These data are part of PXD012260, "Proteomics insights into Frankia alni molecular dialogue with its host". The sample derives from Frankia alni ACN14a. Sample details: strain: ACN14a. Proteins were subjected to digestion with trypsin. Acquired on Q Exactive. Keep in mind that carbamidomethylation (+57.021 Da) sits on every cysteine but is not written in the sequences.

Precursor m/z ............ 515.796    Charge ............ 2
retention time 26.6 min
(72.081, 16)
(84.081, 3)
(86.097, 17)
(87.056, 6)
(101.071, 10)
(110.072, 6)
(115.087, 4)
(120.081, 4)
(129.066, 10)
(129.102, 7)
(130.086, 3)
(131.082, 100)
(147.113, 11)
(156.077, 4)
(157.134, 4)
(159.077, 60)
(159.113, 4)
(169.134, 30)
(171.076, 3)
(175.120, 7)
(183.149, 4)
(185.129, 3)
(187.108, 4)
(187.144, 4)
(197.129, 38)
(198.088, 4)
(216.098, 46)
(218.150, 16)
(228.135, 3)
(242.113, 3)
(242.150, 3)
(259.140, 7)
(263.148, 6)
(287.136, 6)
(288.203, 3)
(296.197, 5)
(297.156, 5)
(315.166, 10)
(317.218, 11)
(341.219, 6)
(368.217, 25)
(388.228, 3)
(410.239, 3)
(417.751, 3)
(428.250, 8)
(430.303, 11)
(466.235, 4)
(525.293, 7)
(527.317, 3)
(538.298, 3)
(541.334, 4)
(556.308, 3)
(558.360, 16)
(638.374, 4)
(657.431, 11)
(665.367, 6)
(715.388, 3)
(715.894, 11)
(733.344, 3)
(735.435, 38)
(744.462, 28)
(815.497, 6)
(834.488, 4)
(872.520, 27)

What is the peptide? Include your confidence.
SAGASVQLVAK [99%]

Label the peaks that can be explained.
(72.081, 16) [imm V]
(84.081, 3) [imm K-17]
(86.097, 17) [imm L/I]
(87.056, 6) [?]
(101.071, 10) [imm Q]
(110.072, 6) [?]
(115.087, 4) [?]
(120.081, 4) [?]
(129.066, 10) [internal AG]
(129.102, 7) [y1-18]
(130.086, 3) [y1-17]
(131.082, 100) [a2]
(147.113, 11) [y1]
(156.077, 4) [?]
(157.134, 4) [?]
(159.077, 60) [b2]
(159.113, 4) [internal SV-28]
(169.134, 30) [?]
(171.076, 3) [?]
(175.120, 7) [?]
(183.149, 4) [?]
(185.129, 3) [?]
(187.108, 4) [internal SV]
(187.144, 4) [?]
(197.129, 38) [?]
(198.088, 4) [b3-18]
(216.098, 46) [b3]
(218.150, 16) [y2]
(228.135, 3) [internal VQ]
(242.113, 3) [?]
(242.150, 3) [internal QL]
(259.140, 7) [a4]
(263.148, 6) [?]
(287.136, 6) [b4]
(288.203, 3) [?]
(296.197, 5) [?]
(297.156, 5) [internal SVQ-18]
(315.166, 10) [internal SVQ]
(317.218, 11) [y3]
(341.219, 6) [internal VQL]
(368.217, 25) [?]
(388.228, 3) [?]
(410.239, 3) [?]
(417.751, 3) [?]
(428.250, 8) [y9-17^2]
(430.303, 11) [y4]
(466.235, 4) [?]
(525.293, 7) [?]
(527.317, 3) [?]
(538.298, 3) [?]
(541.334, 4) [y5-17]
(556.308, 3) [?]
(558.360, 16) [y5]
(638.374, 4) [?]
(657.431, 11) [y6]
(665.367, 6) [?]
(715.388, 3) [?]
(715.894, 11) [?]
(733.344, 3) [?]
(735.435, 38) [?]
(744.462, 28) [y7]
(815.497, 6) [y8]
(834.488, 4) [?]
(872.520, 27) [y9]
Probable co-eluting peptide: VPVPIHVNR, 2+, precursor 515.81. Ions: y1 175.120 | b2 197.129 | b3 296.197 | y3 388.228 | y4 525.293 | y5 638.374